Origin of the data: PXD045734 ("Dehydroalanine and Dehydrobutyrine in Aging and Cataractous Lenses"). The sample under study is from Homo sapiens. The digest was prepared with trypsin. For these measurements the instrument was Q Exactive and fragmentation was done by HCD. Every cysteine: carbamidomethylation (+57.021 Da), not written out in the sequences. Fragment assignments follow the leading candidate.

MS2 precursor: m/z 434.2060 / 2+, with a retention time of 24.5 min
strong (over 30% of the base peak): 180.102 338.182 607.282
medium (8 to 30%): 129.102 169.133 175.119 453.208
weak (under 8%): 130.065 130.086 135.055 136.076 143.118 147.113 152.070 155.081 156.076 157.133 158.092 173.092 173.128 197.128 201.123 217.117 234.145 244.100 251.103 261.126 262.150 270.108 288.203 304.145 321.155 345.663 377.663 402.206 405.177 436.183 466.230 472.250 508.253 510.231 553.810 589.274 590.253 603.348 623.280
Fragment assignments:
y1 +R	175.119
y2 +Y	338.182
y3 +D	453.208
y4 +G	510.231
y5 +P	607.282
y5^2+	304.145
y6^2+ +M(+15.99)	377.663
b2 +LM(+15.99)	261.126
y1-NH3	158.092
y2-NH3	321.155
y3-NH3	436.183
y5-H2O	589.274
y5-NH3	590.253
y6-CH4SO^2+	345.663
b2-CH4SO	197.128
b5-CH4SO	466.230
prec-CH4SO^2+	402.206
internal-PG	155.081
internal-PGD	270.108
Imm-Y	136.076
Putative peptide: LM(+15.99)PGDYR
Estimated confidence: very strong
Mods: oxidation on M2 | Formula: C37H58N10O12S | Theoretical neutral mass: 866.3956 Da | Error: +2.1 ppm | Share of listed intensity explained: 54% | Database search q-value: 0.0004 | Precursor neutral mass: 866.397 Da | Cleavage: one end was not made by the enzyme